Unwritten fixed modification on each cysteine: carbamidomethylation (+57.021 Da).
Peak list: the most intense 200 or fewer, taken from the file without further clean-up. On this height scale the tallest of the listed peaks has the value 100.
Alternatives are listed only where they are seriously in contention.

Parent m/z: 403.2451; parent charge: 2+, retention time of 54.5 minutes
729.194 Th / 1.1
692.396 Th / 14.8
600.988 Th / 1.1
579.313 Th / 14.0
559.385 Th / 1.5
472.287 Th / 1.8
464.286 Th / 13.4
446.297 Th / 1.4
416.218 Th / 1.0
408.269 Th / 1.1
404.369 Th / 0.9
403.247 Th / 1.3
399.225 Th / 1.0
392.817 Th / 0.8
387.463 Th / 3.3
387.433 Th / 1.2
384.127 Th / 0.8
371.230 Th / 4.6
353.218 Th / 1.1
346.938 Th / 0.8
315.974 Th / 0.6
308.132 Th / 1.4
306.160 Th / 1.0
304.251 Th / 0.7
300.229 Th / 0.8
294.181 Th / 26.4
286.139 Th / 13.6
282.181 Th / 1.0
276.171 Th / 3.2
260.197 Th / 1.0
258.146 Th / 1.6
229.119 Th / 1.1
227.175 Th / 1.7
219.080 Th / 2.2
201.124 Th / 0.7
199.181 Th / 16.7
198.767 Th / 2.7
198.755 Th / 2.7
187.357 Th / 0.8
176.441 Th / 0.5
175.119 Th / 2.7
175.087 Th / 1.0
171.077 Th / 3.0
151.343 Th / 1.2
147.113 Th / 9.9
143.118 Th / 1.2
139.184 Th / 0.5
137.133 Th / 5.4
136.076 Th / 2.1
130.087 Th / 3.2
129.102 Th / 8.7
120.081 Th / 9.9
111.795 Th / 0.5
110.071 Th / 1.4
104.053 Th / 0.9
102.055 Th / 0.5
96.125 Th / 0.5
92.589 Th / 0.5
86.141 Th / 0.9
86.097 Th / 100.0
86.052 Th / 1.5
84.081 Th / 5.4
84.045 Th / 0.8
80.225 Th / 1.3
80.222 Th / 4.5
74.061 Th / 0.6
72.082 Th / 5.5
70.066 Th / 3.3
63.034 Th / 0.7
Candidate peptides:
1) ILDGIFK [50%]
2) ILDGLFK [50%]
These differ only by I and L, which have the same mass.
Peak annotations (best match):
y1	147.113
y2	294.181
y4	464.286
y5	579.313
y6	692.396
b2	227.175
b4	399.225
y1-H2O	129.102
y1-NH3	130.087
y2-H2O	276.171
a2	199.181
a4	371.230
prec 2+	403.247
int. LD-CO	201.124
int. LD	229.119
int. LDG	286.139
Imm-K-NH3	84.081
Imm-L/I	86.097
Imm-F	120.081

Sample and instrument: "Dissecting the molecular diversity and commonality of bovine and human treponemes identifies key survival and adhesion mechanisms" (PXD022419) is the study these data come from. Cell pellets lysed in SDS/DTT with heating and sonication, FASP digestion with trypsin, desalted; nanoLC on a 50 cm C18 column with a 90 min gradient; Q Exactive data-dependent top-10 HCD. Sample conditions: organism: Treponema phagedenis; material: cell pellet. Proteins were digested with trypsin. Recorded on Q Exactive.